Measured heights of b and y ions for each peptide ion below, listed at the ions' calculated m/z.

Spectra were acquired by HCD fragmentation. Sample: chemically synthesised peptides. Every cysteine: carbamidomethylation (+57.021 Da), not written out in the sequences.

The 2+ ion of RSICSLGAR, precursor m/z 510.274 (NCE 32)
[175.119, 1000] <y1>
[863.440, 790] <y8>
[845.430, 510] <b8>
[774.393, 390] <b7>
[717.371, 330] <b6>
[604.287, 270] <b5>
[776.408, 260] <y7>
[663.324, 200] <y6>
[503.294, 130] <y5>
[517.255, 120] <b4>
[387.700, 110] <b7²⁺>
[303.178, 80] <y3>
[244.140, 70] <b2>
[416.262, 70] <y4>
[357.224, 50] <b3>
[246.156, 30] <y2>
[359.189, 30] <b6²⁺>
[302.647, 20] <b5²⁺>

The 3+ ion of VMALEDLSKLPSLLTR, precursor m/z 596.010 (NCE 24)
[778.456, 1000] <y14²⁺>
[686.420, 280] <y6>
[843.977, 200] <y15²⁺>
[742.938, 160] <y13²⁺>
[231.116, 140] <b2>
[343.713, 90] <y6²⁺>
[302.153, 60] <b3>
[621.874, 60] <y11²⁺>
[987.518, 40] <b9>
[494.263, 30] <b9²⁺>
[589.367, 20] <y5>
[799.504, 20] <y7>
[1100.602, 20] <b10>
[389.251, 10] <y3>
[400.255, 10] <y7²⁺>
[564.361, 10] <y10²⁺>
[859.423, 10] <b8>
[1014.631, 10] <y9>

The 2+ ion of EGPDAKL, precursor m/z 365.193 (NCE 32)
[272.160, 1000] <y5²⁺>
[260.197, 840] <y2>
[446.261, 710] <y4>
[331.234, 550] <y3>
[132.102, 510] <y1>
[284.124, 350] <b3>
[543.314, 230] <y5>
[187.071, 200] <b2>
[300.671, 80] <y6²⁺>
[600.335, 80] <y6>